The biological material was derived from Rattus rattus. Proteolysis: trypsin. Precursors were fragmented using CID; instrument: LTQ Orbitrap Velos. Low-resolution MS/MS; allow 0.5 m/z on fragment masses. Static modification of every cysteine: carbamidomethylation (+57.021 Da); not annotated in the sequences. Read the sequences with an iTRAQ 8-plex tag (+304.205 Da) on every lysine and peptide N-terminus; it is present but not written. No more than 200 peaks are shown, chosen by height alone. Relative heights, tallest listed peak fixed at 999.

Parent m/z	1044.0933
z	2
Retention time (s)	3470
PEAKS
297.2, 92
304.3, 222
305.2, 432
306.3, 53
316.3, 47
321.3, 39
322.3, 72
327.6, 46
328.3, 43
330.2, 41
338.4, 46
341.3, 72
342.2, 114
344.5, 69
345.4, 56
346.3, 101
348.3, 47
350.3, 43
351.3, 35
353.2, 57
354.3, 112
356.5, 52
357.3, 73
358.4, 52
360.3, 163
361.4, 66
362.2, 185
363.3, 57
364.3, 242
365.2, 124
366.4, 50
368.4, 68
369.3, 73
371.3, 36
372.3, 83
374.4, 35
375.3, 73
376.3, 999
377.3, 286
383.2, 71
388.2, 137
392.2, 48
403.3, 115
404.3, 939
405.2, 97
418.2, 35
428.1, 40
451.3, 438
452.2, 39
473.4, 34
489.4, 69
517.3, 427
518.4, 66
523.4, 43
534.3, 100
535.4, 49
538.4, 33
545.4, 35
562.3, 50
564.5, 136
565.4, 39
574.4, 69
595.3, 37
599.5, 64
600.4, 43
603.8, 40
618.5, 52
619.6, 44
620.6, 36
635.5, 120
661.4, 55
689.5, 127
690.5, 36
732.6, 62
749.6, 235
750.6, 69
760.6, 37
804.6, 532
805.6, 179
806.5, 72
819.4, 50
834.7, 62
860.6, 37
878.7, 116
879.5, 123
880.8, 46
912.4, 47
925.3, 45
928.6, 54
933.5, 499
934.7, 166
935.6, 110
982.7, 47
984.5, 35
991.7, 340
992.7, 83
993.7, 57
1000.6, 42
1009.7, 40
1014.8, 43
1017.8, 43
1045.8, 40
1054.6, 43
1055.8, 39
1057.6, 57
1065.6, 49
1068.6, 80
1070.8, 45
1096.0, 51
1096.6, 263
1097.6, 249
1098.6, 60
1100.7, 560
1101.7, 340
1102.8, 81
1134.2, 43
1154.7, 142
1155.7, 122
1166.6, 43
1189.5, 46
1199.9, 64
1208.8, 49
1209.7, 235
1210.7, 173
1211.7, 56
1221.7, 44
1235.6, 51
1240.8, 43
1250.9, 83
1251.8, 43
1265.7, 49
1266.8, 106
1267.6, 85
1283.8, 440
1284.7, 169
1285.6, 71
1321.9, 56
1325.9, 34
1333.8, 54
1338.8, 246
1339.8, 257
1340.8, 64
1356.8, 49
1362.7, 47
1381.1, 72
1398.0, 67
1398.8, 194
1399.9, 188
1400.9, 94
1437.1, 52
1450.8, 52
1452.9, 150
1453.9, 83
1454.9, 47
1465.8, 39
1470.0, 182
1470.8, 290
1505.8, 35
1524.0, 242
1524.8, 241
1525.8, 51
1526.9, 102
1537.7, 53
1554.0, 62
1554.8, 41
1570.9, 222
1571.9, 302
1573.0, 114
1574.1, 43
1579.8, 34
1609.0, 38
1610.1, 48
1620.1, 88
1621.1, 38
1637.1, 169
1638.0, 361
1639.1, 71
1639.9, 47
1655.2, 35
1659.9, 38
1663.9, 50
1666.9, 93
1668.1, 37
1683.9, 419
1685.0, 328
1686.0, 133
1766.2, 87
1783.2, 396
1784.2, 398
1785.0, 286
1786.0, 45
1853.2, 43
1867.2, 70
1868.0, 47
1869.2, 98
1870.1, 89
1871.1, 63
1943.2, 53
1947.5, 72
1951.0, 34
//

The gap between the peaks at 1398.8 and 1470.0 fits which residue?
The observed gap, 71.2, agrees with the residue mass of alanine (A), 71.0.

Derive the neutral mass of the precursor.
Result 2086.172 Da; calc: (m/z − 1.00728) × 2.

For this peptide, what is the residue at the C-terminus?
The residue is lysine (K).

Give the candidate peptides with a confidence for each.
VITADEYLENALK
Confidence in the match: firm
Other possibilities: none

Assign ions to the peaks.
ion	m/z
a1	376.3
b1	404.3
b1+i	405.2
y1	451.3
y1+i	452.2
a2	489.4
b2	517.3
b2+i	518.4
y2	564.5
y2+i	565.4
y3	635.5
b4	689.5
b4+i	690.5
y4	749.6
y4+i	750.6
b5	804.6
b5+i	805.6
y5	878.7
b6	933.5
b6+i	934.7
y6	991.7
y6+i	992.7
b7	1096.6
y7	1154.7
y7+i	1155.7
b8	1209.7
b8+i	1210.7
y8-H2O	1265.7
y8-NH3	1266.8
y8-NH3+i	1267.6
y8	1283.8
y8+i	1284.7
b9	1338.8
b9+i	1339.8
y9	1398.8
y9+i	1399.9
y10	1470.0
b11-H2O	1505.8
b11	1524.0
b11+i	1524.8
y11	1570.9
y12	1683.9
y12+i	1685.0

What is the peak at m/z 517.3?
The peak at m/z 517.3 comes from b2, that is, the first 2 residues (VI), charge 1+.

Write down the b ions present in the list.
b1, b2, b4, b5, b6, b7, b8, b9 and b11.

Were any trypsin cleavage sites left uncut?
None.

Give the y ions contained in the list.
y1, y2, y3, y4, y5, y6, y7, y8, y9, y10, y11 and y12.